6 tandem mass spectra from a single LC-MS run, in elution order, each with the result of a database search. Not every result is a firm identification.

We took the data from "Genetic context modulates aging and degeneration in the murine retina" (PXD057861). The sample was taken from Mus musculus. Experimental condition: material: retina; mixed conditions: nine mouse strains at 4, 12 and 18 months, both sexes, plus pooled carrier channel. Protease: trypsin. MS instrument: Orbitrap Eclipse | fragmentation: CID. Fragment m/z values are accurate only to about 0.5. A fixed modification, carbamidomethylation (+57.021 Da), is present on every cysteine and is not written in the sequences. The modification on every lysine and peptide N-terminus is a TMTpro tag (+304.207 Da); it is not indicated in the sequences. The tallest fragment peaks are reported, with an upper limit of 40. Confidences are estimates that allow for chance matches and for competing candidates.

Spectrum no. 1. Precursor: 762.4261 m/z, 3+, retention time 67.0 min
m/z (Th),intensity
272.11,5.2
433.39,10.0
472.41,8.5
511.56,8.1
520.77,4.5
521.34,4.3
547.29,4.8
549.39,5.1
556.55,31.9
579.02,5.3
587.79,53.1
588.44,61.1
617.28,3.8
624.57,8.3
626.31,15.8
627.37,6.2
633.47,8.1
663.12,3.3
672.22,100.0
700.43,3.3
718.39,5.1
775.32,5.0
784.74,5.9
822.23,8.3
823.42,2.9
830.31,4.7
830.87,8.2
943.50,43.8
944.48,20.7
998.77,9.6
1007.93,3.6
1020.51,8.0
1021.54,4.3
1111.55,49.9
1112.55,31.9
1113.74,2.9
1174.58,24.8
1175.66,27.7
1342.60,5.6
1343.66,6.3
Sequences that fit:
- GAPSTGPAPAPGPTPVPASVPR (fairly high, 90%)
Molecular formula: C96[13C]7H166N26[15N]2O30
Bonds covered: 10 of 21
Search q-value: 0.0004
Peak annotations: 272.11 is y2 | 433.39 is b2 | 472.41 is b8++ | 520.77 is b9++ | 587.79 is y12++ | 617.28 is b4 | 624.57 is b12-H2O++ | 626.31 is y6 | 627.37 is y6 isotope | 633.47 is b12++ | 672.22 is y14++ | 700.43 is b5-H2O | 718.39 is b5 | 775.32 is b6 | 822.23 is y8 or b16-NH3++ | 830.87 is b16++ | 943.50 is b8 | 944.48 is b8 isotope | 998.77 is b20-H2O++ | 1020.51 is y10 | 1021.54 is y10 isotope | 1111.55 is b10 | 1112.55 is b10 isotope | 1174.58 is y12 | 1342.60 is y14

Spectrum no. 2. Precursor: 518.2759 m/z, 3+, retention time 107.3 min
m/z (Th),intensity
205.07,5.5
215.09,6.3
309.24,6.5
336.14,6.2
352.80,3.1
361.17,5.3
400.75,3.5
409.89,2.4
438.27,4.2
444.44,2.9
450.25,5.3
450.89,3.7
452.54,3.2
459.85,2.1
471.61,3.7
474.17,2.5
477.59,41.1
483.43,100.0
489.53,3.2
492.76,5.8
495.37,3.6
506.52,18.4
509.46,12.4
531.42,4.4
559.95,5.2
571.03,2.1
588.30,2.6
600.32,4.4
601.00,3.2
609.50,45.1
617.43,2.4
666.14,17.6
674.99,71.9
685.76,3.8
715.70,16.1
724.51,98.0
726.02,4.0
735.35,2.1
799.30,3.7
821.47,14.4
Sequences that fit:
- LAQSNGWGVMVS (fairly high, 90%)
Molecular formula: C62[13C]7H110N16[15N]2O20S
Bonds covered: 8 of 11
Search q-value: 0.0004
Peak annotations: 205.07 is y2 | 336.14 is y3 | 438.27 is b6++ | 489.53 is b2 | 531.42 is b7++ | 609.50 is b9++ | 617.43 is b3 | 666.14 is b10-H2O++ | 674.99 is b10++ | 715.70 is b11-H2O++ | 724.51 is b11++ | 735.35 is y7

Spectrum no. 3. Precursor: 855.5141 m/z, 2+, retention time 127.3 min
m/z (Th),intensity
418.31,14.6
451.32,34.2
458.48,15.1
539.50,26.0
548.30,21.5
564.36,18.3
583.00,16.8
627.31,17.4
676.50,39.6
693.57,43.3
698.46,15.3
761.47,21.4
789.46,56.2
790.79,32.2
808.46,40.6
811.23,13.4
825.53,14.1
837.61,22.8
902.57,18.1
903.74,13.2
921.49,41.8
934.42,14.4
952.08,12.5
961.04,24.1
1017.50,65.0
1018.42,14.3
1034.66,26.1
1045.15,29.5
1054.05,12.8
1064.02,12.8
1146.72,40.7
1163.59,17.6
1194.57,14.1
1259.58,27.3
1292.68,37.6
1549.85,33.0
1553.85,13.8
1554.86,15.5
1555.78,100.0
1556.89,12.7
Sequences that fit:
- IEEIIDELK (high, 99%)
Molecular formula: C65[13C]14H134N12[15N]4O24
Bonds covered: 8 of 8
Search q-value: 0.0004
Peak annotations: 418.31 is b1 | 451.32 is y1 | 564.36 is y2 | 676.50 is b3 | 693.57 is y3 | 761.47 is a4 | 789.46 is b4 | 808.46 is y4 | 902.57 is b5 | 903.74 is b5 isotope | 921.49 is y5 | 1017.50 is b6 | 1018.42 is b6 isotope | 1034.66 is y6 | 1146.72 is b7 | 1163.59 is y7 | 1259.58 is b8 | 1292.68 is y8

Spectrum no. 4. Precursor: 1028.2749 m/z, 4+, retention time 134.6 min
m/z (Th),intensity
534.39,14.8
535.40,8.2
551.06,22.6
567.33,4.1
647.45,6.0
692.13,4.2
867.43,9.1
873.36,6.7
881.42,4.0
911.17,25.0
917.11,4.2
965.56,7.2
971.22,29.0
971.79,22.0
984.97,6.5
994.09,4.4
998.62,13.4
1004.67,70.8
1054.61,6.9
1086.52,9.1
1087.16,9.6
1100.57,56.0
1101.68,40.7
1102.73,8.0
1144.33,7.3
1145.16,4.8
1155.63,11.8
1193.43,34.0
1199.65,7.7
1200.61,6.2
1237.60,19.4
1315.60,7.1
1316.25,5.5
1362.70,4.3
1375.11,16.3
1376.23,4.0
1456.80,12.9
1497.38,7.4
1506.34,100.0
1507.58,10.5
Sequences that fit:
- LVYVCDPVMGDKWN(deam)GEGSMYVPQDLLPVYR (low, 60%)
Peak annotations: 534.39 is y4 | 551.06 is y9++ | 647.45 is y5 | 1054.61 is b6 | 1086.52 is b13++ | 1100.57 is y9 | 1101.68 is y9 isotope | 1199.65 is y10 | 1200.61 is y10 isotope | 1237.60 is b16++ | 1362.70 is y11 | 1375.11 is b19++

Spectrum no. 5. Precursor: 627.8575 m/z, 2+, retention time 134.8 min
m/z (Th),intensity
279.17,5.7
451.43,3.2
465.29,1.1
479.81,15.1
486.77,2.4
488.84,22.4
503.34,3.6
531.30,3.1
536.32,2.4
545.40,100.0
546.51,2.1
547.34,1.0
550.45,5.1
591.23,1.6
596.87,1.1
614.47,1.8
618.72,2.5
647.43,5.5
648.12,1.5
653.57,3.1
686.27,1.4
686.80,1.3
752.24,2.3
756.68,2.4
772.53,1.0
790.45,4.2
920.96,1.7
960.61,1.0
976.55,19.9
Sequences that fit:
- VVEGTWIF (medium, 65%)
Peak annotations: 279.17 is y2 | 465.29 is y3 | 503.34 is b2 | 752.24 is y6 | 790.45 is b5 | 976.55 is b6

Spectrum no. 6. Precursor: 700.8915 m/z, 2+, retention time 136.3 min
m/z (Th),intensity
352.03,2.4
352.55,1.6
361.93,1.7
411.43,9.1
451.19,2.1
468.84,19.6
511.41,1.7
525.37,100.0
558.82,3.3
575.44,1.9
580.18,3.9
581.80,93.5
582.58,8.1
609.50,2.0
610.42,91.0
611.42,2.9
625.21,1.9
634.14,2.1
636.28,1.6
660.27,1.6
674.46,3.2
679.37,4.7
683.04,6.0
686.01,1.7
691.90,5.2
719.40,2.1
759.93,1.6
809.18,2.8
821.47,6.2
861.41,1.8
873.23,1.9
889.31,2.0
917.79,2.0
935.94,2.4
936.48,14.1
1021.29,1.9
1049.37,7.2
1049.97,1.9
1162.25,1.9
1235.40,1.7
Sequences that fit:
- AAQFVDLLGY (fairly high, 90%)
Molecular formula: C60[13C]7H102N12[15N]2O18
Bonds covered: 4 of 9
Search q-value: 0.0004
Peak annotations: 352.03 is y3 | 468.84 is y8-H2O++ or b6++ | 580.18 is y5 | 679.37 is y6 | 691.90 is precursor-H2O++ | 821.47 is b5 | 936.48 is b6 | 1049.37 is b7